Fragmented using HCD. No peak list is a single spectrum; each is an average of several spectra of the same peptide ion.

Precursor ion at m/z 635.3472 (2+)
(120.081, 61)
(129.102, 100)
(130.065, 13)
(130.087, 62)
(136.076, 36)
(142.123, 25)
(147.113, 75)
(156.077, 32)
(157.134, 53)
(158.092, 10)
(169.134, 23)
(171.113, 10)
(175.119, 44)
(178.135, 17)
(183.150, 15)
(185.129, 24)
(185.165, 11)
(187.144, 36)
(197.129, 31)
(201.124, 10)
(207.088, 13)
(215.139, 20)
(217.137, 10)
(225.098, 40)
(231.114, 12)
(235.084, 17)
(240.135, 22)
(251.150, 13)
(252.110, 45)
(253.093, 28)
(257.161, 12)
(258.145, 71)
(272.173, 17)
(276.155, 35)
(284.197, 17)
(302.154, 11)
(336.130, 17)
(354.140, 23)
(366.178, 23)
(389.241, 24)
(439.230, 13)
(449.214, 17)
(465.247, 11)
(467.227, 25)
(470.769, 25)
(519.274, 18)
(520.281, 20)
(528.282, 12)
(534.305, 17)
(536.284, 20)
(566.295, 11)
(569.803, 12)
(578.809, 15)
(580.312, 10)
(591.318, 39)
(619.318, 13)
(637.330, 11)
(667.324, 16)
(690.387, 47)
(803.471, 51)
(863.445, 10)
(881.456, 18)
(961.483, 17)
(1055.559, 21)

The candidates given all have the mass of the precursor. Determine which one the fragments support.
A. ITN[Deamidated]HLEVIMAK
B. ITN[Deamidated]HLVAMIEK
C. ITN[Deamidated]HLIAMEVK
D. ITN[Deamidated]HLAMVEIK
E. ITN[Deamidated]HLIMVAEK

Choice B, ITN[Deamidated]HLVAMIEK. b and y ion matches: 10 for A, 15 for B, 10 for C, 12 for D and 11 for E.

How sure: 99%
Fragment assignments:
129.102	y1-H2O
147.113	y1
258.145	y2-H2O
130.087	y1-NH3
803.471	y7
690.387	y6
225.098	int N[Deamidated]H-CO
591.318	y5
187.144	a2
276.155	y2
197.129	b2-H2O
253.093	int N[Deamidated]H
467.227	b4
470.769	y8^2
389.241	y3
366.178	int N[Deamidated]HL
354.140	int TN[Deamidated]H
1055.559	y9
520.281	y4
215.139	b2
519.274	y9-H2O^2
881.456	b8
284.197	int LVA
336.130	int TN[Deamidated]H-H2O
449.214	b4-H2O
578.809	y10^2
251.150	int HL
439.230	a4
528.282	y9^2
569.803	y10-H2O^2
302.154	int VAM
465.247	int N[Deamidated]HLV
863.445	b8-H2O
580.312	b5
171.113	int VA